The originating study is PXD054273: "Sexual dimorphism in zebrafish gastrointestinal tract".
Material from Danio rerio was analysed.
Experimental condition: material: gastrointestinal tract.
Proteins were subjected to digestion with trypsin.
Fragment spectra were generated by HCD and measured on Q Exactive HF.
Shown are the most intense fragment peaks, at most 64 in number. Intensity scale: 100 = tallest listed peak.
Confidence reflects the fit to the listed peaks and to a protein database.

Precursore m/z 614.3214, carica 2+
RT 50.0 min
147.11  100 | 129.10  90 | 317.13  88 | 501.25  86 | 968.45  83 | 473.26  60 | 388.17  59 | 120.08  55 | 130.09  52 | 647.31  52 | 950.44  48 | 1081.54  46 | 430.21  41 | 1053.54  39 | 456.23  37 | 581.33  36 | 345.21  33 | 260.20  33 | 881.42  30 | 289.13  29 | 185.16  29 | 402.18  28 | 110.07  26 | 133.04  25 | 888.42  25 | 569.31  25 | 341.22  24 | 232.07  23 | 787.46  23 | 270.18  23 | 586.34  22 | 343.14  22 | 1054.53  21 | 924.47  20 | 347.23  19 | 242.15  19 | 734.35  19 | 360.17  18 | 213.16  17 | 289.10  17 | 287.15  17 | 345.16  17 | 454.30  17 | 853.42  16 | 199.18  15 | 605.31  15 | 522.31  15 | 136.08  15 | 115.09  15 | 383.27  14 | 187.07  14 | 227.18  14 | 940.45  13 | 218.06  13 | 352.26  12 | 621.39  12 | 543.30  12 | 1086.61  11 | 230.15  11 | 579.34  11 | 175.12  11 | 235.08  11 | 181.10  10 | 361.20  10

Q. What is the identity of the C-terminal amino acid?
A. It is lysine (K).

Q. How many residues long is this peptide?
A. Its length is 10 residues.

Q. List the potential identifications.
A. FRVEDSFSLK (99%)

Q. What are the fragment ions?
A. y1 = 147.11 | y1-18 = 129.10 | b8 = 968.45 | imm F = 120.08 | y1-17 = 130.09 | b5 = 647.31 | b8-18 = 950.44 | b9 = 1081.54 | a9 = 1053.54 | y5 = 581.33 | y2 = 260.20 | b7 = 881.42 | y8 = 924.47 | y3 = 347.23 | b6 = 734.35 | b2-17 = 287.15 | a7 = 853.42 | prec-18(2+) = 605.31 | a8 = 940.45

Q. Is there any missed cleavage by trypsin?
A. The sequence shows 1: after R2.

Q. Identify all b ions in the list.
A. b5, b6, b7, b8 and b9.